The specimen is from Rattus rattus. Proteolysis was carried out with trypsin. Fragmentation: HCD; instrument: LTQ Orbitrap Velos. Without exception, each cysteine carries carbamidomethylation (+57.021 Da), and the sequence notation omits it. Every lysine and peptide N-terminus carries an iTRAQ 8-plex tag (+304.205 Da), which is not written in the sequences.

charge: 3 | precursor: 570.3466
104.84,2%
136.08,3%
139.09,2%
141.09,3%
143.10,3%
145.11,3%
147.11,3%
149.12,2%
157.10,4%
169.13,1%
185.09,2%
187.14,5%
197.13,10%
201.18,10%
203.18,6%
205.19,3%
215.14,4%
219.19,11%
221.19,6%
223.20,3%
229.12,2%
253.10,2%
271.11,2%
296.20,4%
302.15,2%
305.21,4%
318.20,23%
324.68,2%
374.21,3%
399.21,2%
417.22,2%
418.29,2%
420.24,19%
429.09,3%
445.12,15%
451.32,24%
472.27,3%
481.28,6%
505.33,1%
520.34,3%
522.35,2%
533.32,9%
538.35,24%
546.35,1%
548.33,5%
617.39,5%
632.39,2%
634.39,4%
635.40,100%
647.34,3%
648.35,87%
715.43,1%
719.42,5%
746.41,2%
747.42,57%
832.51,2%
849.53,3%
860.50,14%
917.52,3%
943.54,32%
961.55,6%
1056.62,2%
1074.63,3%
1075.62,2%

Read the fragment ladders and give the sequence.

From precursor m/z 570.3466 and charge 3+, the neutral mass comes to 1708.018 Da.

In the y series, reading runs from the C-terminus and begins at water plus a proton (19.018):
y1 451.32: +432.30 = K(+304.21)
y2 538.35: +87.03 = S
y3 635.40: +97.05 = P
y5 849.53: +214.13 = a gap consistent with L/I + T
Final y -> MH+: 859.50 = a gap (residues unknown)

Here is the b series, read from the N-terminus and starting from a proton (1.007):
b1 420.24: +419.23 = D with the terminal +304.21
b2 533.32: +113.08 = L/I
b3 648.35: +115.03 = D
b4 747.42: +99.07 = V
b5 860.50: +113.08 = L/I
b6 961.55: +101.05 = T
b7 1074.63: +113.08 = L/I
Beyond the last b ion, up to the whole peptide (MH+, less water): 616.38 = a gap (residues unknown)

The matching sequence is DLDVITIPSK, which has a calculated mass of 1708.023 Da. Telling L from I takes more than these masses.

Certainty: firm
Ions assigned:
ion	m/z
internal PS-CO	157.10
internal PS	185.09
internal IT-CO	187.14
internal IT-H2O	197.13
internal IT	215.14
internal LD	229.12
cleaved tag	305.21
y3 2+	318.20
b1	420.24
y1	451.32
a2	505.33
y2-H2O	520.34
b2	533.32
y2	538.35
y3-H2O	617.39
y3	635.40
b3	648.35
a4	719.42
b4	747.42
y5-NH3	832.51
y5	849.53
b5	860.50
b6-H2O	943.54
b6	961.55
b7-H2O	1056.62
b7	1074.63
b7 M+1	1075.62